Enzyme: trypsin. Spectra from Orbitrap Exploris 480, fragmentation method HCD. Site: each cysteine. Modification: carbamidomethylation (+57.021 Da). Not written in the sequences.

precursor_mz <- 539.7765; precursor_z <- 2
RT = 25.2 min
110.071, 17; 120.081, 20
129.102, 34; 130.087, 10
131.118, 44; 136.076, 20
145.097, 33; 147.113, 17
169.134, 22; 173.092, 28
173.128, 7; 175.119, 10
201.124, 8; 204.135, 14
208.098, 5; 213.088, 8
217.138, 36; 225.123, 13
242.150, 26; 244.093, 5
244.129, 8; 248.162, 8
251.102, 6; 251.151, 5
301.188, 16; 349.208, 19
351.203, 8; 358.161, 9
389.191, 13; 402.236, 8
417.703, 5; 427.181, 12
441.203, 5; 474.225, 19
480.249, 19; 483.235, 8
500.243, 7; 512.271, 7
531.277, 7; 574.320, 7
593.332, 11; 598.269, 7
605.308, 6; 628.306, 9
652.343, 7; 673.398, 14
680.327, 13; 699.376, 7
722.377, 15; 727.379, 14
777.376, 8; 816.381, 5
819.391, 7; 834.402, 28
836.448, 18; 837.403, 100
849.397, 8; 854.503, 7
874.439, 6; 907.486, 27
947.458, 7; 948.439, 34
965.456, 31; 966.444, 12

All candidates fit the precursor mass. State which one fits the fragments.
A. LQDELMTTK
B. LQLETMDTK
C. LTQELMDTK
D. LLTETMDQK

Candidate A.

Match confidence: 99%
Assigned peaks:
147.113 → y1
248.162 → y2
349.208 → y3
480.249 → y4
593.332 → y5
722.377 → y6
837.403 → y7
965.456 → y8
483.235 → y8^2+
242.150 → b2
129.102 → y1-18
130.087 → y1-17
819.391 → y7-18
947.458 → y8-18
948.439 → y8-17
474.225 → y8-18^2+
225.123 → b2-17
358.161 → internal DEL
Further peaks fit a co-eluting peptide: TAAYVNAIEK/2 at m/z 540.29, with b2 173.092, b3 244.129, y5 574.320, y7 836.448, y8 907.486